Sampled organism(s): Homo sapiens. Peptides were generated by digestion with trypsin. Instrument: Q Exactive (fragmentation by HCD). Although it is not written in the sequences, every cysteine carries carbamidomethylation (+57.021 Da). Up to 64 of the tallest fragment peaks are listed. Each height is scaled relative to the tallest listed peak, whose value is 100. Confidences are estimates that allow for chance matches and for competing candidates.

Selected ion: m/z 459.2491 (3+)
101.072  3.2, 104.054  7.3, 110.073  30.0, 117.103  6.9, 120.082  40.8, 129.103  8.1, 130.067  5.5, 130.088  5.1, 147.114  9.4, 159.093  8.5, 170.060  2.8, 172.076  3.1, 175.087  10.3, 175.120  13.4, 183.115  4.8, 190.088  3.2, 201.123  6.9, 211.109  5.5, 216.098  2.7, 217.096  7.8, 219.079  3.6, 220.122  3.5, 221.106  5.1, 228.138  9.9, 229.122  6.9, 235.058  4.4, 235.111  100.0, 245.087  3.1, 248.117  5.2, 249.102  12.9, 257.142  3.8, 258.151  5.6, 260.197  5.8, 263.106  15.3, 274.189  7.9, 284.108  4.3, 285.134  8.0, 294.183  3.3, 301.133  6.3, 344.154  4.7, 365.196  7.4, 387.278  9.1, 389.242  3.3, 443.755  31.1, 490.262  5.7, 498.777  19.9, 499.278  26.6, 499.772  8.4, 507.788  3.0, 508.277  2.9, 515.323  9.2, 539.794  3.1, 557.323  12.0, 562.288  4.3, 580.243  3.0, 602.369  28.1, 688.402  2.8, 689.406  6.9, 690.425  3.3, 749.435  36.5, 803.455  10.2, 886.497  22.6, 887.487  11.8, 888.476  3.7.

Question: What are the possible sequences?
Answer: DFVQHFSQIVR (0.99)

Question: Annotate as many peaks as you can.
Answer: 235.111 = a(2), 120.082 = imm(F), 749.435 = y(6), 443.755 = y(7)^2+, 110.073 = imm(H), 602.369 = y(5), 499.278 = y(8)-NH3^2+, 886.497 = y(7), 498.777 = y(8)-H2O^2+, 263.106 = b(2), 175.120 = y(1), 557.323 = y(9)^2+, 228.138 = internal VQ, 515.323 = y(4), 387.278 = y(3), 274.189 = y(2), 365.196 = internal VQH, 101.072 = imm(Q), 507.788 = y(8)^2+

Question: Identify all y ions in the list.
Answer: y1, y2, y3, y4, y5, y6, y7, y8 and y9.